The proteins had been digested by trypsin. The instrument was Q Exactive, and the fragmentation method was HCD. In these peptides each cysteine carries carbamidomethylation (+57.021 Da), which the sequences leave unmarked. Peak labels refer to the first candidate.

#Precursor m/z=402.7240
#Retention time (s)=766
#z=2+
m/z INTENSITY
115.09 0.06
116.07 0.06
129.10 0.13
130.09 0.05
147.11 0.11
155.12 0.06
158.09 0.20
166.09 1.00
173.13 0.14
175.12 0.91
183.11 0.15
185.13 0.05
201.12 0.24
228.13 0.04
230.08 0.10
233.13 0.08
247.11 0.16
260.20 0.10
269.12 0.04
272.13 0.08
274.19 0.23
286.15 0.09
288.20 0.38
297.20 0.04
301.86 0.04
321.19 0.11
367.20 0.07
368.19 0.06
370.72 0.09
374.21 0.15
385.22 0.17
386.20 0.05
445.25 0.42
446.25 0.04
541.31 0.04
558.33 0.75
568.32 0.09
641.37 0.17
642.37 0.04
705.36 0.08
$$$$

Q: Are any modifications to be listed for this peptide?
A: Yep: oxidation on M2.

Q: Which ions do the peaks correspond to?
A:
y1 +R: 175.12
y3 +AQ: 374.21
y4 +A: 445.25
y5 +L: 558.33
b2 +VM[Oxidation]: 247.11
y1-NH3: 158.09
y2-NH3: 286.15
y5-NH3: 541.31
y6-CH4SO: 641.37
b2-CH4SO: 183.11
p-CH4SO++: 370.72
int. LA: 185.13

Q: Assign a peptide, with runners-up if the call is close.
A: VM[Oxidation]LAAQR - 99%

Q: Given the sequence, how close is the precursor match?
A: Compared with the calculated m/z (402.7235), the error amounts to +1.4 ppm.